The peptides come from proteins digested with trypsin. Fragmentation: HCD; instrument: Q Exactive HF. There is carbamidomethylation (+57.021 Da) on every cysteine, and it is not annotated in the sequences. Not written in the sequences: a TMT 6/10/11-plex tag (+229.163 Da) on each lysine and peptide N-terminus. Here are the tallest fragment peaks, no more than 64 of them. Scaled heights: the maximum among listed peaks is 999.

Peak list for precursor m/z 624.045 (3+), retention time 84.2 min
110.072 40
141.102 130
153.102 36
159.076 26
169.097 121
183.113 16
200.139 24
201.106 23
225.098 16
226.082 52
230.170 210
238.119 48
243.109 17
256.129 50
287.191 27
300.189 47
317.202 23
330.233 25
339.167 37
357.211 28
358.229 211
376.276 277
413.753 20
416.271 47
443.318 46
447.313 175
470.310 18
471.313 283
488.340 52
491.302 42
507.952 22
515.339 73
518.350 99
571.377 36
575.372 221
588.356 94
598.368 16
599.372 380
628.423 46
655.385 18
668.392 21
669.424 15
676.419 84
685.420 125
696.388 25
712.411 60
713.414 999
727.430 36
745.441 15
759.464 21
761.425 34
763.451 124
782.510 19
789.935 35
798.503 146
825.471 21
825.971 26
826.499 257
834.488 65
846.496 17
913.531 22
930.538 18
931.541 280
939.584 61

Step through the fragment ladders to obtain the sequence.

Taking the precursor at m/z 624.045 with its charge of 3+, we get a neutral mass of 1869.113 Da.

y ladder, read from the C-terminal end, beginning with water plus a proton (19.018):
y1 376.276: +357.258 = K(+229.16)
y2 447.313: +71.037 = A
y3 518.350: +71.037 = A
y4 575.372: +57.022 = G
y5 676.419: +101.047 = T
y6 763.451: +87.032 = S
y7 834.488: +71.037 = A
y8 931.541: +97.053 = P
Intact peptide (MH+) less the final y ion: 938.58 = a gap (residues unknown)

b-ion ladder, read starting at the N-terminus, from a single proton (1.007):
b1 287.191: +286.184 = G with the terminal +229.16
b2 358.229: +71.038 = A
b3 471.313: +113.084 = L/I
b4 599.372: +128.059 = Q
b5 713.414: +114.042 = N
b6 826.499: +113.085 = L/I
b7 939.584: +113.085 = L/I

Sequence matched: GALQNIIPASTGAAK (theoretical mass 1869.109 Da). The mass differences alone cannot distinguish L from I.

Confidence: 99%
Fragment ions: 141.102: int. PA-CO; 159.076: int. AS; 169.097: int. PA; 230.170: cleaved tag; 238.119: int. PAS-H2O; 243.109: int. QN; 256.129: int. PAS; 287.191: b1+; 330.233: a2+; 358.229: b2+; 376.276: y1+; 443.318: a3+; 447.313: y2+; 471.313: b3+; 518.350: y3+; 571.377: a4+; 575.372: y4+; 599.372: b4+; 676.419: y5+; 685.420: a5+; 696.388: b5-NH3+; 713.414: b5+; 745.441: y6-H2O+; 763.451: y6+; 798.503: a6+; 826.499: b6+; 834.488: y7+; 913.531: y8-H2O+; 931.541: y8+; 939.584: b7+